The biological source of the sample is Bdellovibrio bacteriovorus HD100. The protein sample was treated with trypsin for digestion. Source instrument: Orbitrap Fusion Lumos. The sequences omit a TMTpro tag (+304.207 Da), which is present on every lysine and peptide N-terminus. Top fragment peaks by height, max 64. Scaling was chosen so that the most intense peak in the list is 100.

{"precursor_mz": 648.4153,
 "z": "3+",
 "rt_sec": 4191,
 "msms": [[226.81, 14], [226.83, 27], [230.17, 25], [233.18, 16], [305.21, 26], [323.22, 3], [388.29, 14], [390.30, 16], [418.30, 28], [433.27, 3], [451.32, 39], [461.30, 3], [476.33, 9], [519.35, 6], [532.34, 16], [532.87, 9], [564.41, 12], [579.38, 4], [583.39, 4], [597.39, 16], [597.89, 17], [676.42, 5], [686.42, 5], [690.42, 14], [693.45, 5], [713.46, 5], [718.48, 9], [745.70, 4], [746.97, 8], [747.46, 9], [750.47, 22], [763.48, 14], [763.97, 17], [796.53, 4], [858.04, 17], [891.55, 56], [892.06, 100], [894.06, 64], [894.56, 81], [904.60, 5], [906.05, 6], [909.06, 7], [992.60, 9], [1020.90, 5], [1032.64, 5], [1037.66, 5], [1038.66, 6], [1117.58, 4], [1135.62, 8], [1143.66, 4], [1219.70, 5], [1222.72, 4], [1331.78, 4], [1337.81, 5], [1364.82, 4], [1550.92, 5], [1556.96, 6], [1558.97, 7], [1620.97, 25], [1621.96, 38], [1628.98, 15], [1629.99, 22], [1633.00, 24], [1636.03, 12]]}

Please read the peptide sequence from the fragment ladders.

Precursor m/z = 648.4153, charge = 3+, neutral mass = 1942.224 Da.

y series (read from the C-terminus; start 19.018, water plus a proton):
y1 451.32: +432.30 = K(+304.21)
y2 564.41: +113.09 = L/I
y3 693.45: +129.04 = E
y4 750.47: +57.02 = G
y6 992.60: +242.13 = a gap (could be E + L/I, in either order)
MH+ minus the last y ion: 950.63 = an unassigned stretch

For the b series, read from the N-terminus and start from a proton (1.007):
b1 418.30: +417.29 = L/I with the terminal +304.21
b2 519.35: +101.05 = T

The complement of y 992.60 lies 432.29 from b 519.35: K(+304.21)

Reading, N- to C-terminus: LTK[242.13]GELK (unresolved stretches are given as masses). L stands for leucine or isoleucine, which have the same mass.

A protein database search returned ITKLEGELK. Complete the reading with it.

242.13 = LE (calculated 242.127)
Peptide mass: 1942.228 Da (calculated).

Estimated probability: 99%
Fragment annotation: 451.32 -> y1, 564.41 -> y2, 693.45 -> y3, 750.47 -> y4, 992.60 -> y6, 763.48 -> y8^2+, 418.30 -> b1, 519.35 -> b2, 476.33 -> b3^2+, 532.87 -> b4^2+, 597.39 -> b5^2+, 690.42 -> b7^2+, 746.97 -> b8^2+, 676.42 -> y3-NH3, 390.30 -> a1, 305.21 -> intact tag, 597.89 -> b5^2+ isotope, 747.46 -> b8^2+ isotope, 763.97 -> y8^2+ isotope